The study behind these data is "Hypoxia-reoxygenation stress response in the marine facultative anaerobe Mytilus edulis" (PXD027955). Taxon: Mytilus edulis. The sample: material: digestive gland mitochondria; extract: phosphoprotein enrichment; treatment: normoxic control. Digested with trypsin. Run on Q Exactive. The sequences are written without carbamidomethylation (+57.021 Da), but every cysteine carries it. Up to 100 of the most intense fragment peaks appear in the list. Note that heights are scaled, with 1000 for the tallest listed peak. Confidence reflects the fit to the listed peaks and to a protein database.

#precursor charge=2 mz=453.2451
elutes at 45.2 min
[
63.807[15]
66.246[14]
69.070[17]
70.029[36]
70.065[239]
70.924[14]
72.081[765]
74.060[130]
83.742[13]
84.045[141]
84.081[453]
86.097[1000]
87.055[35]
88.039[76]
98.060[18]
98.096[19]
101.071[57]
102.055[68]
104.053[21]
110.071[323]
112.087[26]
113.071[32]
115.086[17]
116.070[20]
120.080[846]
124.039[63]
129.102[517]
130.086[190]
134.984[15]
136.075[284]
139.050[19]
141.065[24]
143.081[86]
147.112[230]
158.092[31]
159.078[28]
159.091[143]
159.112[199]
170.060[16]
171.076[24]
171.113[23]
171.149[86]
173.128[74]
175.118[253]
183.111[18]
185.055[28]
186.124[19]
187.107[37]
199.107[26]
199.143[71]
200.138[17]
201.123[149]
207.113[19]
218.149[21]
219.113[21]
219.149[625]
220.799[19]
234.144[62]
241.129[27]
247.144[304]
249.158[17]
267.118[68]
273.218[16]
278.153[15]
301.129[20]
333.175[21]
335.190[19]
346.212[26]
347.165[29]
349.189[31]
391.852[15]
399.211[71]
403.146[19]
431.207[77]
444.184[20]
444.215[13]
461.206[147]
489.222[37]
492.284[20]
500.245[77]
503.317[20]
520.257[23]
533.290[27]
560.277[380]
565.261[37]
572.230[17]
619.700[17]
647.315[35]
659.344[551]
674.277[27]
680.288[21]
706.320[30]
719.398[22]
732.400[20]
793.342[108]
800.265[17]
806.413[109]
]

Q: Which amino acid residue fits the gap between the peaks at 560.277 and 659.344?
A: The match is valine (V): gap 99.067, residue mass 99.068.

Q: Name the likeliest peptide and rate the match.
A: VFVVNGDR - almost certain, 99%

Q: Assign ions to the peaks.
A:
72.081,imm V
87.055,imm N
88.039,imm D
112.087,imm R-NH3
120.080,imm F
158.092,y1-NH3+
175.118,y1+
219.149,a2+
247.144,b2+
346.212,b3+
347.165,y3+
444.184,y4-NH3+
461.206,y4+
560.277,y5+
659.344,y6+
806.413,y7+

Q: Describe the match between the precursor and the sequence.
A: That is an error of -1.1 ppm, since the calculated m/z is 453.2456.

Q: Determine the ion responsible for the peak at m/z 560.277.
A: m/z 560.277 represents y5+, namely the last 5 residues (VNGDR), charge 1+.